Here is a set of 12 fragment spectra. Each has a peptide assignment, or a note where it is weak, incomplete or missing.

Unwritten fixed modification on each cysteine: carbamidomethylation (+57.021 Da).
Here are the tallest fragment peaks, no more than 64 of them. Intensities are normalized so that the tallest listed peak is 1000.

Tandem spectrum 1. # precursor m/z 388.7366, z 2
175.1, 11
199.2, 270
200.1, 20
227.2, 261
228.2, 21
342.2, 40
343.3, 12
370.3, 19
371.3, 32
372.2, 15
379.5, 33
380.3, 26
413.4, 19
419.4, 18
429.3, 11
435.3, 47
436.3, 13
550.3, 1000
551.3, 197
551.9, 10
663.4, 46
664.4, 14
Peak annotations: none made
Call: no confident match

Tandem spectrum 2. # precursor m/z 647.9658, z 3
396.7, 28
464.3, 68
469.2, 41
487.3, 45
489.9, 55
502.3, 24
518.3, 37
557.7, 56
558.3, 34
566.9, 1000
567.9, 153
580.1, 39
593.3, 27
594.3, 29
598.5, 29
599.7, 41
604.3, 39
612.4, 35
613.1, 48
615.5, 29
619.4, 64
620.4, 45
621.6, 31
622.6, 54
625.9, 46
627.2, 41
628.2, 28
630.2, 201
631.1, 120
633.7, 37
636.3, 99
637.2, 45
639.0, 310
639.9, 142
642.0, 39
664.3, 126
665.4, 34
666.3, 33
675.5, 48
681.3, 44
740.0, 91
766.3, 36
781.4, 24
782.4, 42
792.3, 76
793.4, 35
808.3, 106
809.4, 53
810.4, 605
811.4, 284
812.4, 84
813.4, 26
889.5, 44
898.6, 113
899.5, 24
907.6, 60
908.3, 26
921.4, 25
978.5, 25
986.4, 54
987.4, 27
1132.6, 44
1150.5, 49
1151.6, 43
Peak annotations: none made
Call: unidentified

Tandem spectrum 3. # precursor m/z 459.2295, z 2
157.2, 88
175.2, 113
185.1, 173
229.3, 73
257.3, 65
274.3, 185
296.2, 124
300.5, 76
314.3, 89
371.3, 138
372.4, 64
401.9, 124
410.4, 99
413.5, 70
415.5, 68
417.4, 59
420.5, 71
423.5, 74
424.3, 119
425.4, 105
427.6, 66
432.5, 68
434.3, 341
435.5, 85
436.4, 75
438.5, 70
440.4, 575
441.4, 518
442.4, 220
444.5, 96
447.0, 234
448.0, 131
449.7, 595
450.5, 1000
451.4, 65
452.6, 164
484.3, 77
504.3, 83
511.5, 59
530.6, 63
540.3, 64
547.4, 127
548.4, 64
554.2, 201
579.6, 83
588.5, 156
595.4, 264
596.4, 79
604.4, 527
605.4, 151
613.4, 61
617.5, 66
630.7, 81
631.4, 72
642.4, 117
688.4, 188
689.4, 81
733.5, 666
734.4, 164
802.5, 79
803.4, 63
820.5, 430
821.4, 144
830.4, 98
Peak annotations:
- 175.2: y1 +R
- 274.3: y2 +V
- 434.3: y3 +C
- 547.4: y4 +I
- 604.4: y5 +G
- 733.5: y6 +E
- 820.5: y7 +S
- 185.1: b2 +PS
- 314.3: b3 +E
- 371.3: b4 +G
- 484.3: b5 +I
- 257.3: y2-NH3
- 802.5: y7-H2O
- 296.2: b3-H2O
- 157.2: a2 or y1-H2O
- 450.5: precursor-H2O^2
- 435.5: y3 13C
- 605.4: y5 13C
- 734.4: y6 13C
- 821.4: y7 13C
Call: PSEGICVR (confidence 0.90)
Calculated monoisotopic mass: 916.4437 Da; Error: +0.9 ppm; Bond coverage: 7 of 7; Residues the ladder does not order: none

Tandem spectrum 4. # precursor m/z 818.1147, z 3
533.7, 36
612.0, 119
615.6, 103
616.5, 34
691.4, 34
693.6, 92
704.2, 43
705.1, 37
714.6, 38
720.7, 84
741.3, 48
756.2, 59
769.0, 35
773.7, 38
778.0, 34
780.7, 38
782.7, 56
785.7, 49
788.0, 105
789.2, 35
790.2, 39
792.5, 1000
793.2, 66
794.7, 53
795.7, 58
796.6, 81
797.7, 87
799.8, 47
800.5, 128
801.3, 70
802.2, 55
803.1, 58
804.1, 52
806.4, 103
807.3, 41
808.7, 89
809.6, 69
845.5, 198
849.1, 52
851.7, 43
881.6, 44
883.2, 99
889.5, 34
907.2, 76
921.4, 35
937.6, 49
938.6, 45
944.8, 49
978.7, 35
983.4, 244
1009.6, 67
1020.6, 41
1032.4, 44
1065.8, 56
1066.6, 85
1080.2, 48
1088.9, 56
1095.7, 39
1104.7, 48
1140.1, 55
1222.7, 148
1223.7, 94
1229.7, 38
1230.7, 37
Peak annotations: none made
Call: no reliable match

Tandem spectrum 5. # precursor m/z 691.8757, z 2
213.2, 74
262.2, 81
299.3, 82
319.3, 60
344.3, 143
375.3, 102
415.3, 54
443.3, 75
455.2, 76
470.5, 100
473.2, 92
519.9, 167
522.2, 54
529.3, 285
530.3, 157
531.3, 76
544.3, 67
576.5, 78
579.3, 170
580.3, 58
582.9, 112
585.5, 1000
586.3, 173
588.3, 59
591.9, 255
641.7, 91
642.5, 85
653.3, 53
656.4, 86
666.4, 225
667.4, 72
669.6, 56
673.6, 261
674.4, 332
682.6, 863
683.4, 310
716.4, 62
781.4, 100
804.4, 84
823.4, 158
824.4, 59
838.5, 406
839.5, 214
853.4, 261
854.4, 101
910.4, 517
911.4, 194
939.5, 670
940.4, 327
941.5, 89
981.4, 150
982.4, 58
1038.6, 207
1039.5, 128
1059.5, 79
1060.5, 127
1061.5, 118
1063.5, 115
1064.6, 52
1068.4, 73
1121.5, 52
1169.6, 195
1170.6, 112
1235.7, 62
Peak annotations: none made
Call: no peptide assigned

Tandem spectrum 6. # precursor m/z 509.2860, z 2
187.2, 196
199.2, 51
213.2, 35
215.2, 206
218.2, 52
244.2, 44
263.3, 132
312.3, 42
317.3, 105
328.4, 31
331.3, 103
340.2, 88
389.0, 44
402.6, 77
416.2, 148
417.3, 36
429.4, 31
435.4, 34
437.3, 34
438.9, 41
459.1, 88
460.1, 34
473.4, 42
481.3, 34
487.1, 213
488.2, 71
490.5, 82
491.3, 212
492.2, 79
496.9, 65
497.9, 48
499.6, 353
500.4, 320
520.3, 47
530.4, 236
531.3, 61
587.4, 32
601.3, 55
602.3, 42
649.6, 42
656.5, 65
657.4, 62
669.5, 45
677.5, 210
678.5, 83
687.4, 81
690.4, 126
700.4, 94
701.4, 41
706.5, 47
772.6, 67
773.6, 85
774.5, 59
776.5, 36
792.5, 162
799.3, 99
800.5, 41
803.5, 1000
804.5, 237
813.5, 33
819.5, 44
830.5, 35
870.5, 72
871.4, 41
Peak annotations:
- 244.2: y2 +PK
- 331.3: y3 +S
- 690.4: y6 +DML
- 803.5: y7 +I
- 459.1: y8^2 +I
- 215.2: b2 +TI
- 328.4: b3 +I
- 687.4: b6 +DML
- 669.5: b6-H2O
- 187.2: a2
- 804.5: y7 13C
Call: TIIDMLSPK (confidence 0.70)

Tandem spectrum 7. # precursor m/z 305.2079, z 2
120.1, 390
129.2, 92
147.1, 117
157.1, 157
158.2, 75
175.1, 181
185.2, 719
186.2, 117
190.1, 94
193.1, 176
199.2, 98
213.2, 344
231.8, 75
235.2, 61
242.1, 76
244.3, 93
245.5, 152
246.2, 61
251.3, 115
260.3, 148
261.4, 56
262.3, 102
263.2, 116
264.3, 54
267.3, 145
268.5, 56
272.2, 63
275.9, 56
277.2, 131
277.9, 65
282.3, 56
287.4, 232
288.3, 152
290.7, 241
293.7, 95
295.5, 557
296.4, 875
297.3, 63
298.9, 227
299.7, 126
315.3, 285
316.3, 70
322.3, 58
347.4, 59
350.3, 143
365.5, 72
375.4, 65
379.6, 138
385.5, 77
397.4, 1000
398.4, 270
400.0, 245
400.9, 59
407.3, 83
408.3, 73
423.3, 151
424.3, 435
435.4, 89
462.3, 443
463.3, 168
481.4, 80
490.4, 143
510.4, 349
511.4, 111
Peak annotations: none made
Call: unassigned

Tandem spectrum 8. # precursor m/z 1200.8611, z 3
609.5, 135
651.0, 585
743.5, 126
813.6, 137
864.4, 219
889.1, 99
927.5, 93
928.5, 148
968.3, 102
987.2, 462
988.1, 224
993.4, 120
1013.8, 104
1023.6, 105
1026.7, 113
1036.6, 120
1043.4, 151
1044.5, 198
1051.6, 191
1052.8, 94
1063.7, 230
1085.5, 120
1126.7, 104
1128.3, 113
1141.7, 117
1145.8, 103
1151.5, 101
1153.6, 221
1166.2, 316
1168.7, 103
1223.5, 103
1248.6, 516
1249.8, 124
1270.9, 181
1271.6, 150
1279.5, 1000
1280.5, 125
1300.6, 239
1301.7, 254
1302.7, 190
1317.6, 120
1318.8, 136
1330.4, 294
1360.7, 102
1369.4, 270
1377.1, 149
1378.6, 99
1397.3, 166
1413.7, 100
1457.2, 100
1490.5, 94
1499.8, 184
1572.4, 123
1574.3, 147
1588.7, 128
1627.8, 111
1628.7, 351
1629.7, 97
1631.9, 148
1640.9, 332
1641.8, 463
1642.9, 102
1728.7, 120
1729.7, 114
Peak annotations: none made
Call: no confident match

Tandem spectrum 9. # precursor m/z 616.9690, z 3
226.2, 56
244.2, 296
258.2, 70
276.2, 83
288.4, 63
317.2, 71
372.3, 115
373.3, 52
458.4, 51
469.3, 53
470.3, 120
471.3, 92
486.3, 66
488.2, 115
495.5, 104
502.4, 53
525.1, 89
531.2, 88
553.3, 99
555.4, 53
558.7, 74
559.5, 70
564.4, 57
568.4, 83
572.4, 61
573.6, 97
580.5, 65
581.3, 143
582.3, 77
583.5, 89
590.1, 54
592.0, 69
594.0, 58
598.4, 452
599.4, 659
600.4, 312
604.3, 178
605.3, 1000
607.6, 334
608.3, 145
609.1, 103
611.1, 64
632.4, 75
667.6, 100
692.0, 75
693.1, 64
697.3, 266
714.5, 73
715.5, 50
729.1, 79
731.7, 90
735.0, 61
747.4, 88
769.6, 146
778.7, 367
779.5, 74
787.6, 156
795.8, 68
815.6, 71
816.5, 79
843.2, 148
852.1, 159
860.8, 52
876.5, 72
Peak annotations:
- 276.2: y2 +EK
- 731.7: y13^2
- 488.2: y13^3
- 531.2: y14^3 +E
- 599.4: b5
- 714.5: b6 +D
- 632.4: y6-NH3
- 581.3: b5-H2O
- 697.3: b6-NH3
- 778.7: y7 or b14-NH3^2
Call: EQEVLDEKVENASTEK isolated at M+1 (confidence 0.40) or DTGLMLDDGALNNSRTR (confidence 0.20)
The evidence is split between these peptides.

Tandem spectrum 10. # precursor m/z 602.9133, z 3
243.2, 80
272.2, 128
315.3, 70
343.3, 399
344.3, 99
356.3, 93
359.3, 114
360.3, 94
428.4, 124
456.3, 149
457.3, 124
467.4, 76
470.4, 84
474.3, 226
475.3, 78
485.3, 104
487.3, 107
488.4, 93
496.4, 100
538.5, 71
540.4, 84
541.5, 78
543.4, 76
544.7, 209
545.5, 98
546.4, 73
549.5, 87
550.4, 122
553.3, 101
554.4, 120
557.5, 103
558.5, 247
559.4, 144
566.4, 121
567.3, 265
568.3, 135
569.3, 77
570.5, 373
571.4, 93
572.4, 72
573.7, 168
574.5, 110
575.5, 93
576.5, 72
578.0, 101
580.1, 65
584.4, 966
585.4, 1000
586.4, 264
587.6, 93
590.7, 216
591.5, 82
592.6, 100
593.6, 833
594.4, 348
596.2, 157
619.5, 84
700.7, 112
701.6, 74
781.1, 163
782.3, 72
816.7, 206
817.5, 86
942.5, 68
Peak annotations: none made
Call: unidentified

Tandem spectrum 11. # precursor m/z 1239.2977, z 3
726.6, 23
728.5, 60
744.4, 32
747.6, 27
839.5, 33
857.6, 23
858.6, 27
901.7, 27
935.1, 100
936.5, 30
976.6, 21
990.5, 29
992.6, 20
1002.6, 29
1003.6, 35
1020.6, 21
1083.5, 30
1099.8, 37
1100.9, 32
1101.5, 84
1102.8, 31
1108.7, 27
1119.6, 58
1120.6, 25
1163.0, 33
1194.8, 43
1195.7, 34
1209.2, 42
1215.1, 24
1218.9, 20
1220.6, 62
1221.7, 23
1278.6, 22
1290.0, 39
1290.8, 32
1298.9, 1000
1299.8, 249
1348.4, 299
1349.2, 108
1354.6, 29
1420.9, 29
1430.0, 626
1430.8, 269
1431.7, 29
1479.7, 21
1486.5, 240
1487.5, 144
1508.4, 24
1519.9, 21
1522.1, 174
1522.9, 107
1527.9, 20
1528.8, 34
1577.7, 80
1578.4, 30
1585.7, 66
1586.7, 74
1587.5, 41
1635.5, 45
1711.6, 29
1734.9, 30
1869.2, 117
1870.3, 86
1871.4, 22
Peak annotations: none made
Call: no peptide assigned

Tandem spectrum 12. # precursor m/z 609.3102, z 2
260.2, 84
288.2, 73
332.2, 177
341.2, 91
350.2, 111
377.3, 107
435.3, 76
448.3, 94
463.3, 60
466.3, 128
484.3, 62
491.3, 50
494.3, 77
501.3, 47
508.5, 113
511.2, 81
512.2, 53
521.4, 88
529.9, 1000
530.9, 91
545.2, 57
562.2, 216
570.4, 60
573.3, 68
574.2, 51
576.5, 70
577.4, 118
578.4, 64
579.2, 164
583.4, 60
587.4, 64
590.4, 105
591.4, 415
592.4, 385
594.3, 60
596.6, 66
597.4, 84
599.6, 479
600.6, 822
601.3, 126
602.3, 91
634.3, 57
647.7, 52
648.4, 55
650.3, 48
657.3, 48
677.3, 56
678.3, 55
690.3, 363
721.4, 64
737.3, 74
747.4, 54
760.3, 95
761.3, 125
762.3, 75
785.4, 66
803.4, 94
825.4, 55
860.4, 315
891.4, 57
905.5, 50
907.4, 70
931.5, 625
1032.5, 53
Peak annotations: none made
Call: none found

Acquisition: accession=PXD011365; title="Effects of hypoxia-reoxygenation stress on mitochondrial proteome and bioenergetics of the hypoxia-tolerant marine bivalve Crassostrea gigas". The sample originates from Magallana gigas. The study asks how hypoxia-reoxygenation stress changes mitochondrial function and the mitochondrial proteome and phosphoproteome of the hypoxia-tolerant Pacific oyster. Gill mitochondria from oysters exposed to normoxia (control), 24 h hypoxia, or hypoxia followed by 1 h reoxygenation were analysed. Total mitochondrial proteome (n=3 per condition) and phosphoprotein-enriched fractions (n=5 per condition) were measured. The peptides come from proteins digested with trypsin. Expect fragment mass errors of up to 0.5 m/z.